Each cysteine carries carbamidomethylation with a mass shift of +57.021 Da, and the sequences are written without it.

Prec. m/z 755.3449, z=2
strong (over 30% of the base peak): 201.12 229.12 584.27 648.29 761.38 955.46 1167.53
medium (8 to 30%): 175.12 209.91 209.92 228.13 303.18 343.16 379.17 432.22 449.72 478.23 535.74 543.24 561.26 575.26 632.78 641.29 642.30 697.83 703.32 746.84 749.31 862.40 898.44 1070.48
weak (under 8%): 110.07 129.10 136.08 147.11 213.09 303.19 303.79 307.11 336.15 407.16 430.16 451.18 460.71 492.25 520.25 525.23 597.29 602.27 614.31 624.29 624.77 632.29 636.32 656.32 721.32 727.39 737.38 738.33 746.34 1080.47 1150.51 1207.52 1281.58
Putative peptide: DLNPDGHLSEEQR, probability 0.99
Calculated monoisotopic mass: 1508.6855 Da; Mass error: -6.8 ppm; Intensity explained: 78%; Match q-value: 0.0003; From protein: Failed axon connections homolog (LOC116292858, A0A6P8HM51); Precursor neutral mass: 1508.675 Da; Cleavage: one end was not made by the enzyme
Peaks accounted for: 110.07: imm H | 175.12: y1 | 201.12: a2 | 213.09: internal-PD | 228.13: internal-LN | 229.12: b2 | 303.18: y2 | 343.16: b3 | 407.16: internal-PDGH | 432.22: y3 | 449.72: y7^2+ | 478.23: y8^2+ | 520.25: internal-PDGHL | 535.74: y9^2+ | 561.26: y4 | 575.26: y10-H2O^2+ | 584.27: y10^2+ | 632.29: y11-H2O^2+ | 632.78: y11-NH3^2+ | 641.29: y11^2+ | 648.29: y5 | 697.83: y12^2+ | 721.32: a7 | 746.34: parent-H2O^2+ | 746.84: parent-NH3^2+ | 749.31: b7 | 761.38: y6 | 862.40: b8 | 898.44: y7 | 955.46: y8 | 1070.48: y9 | 1150.51: y10-NH3 | 1167.53: y10 | 1207.52: b11 | 1281.58: y11

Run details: The sample was sourced from Actinia fragacea. Conditions of this sample: extract: SDT buffer protein extract, trypsin digest. Digestion enzyme: trypsin. MS instrument: Q Exactive HF | fragmentation: HCD.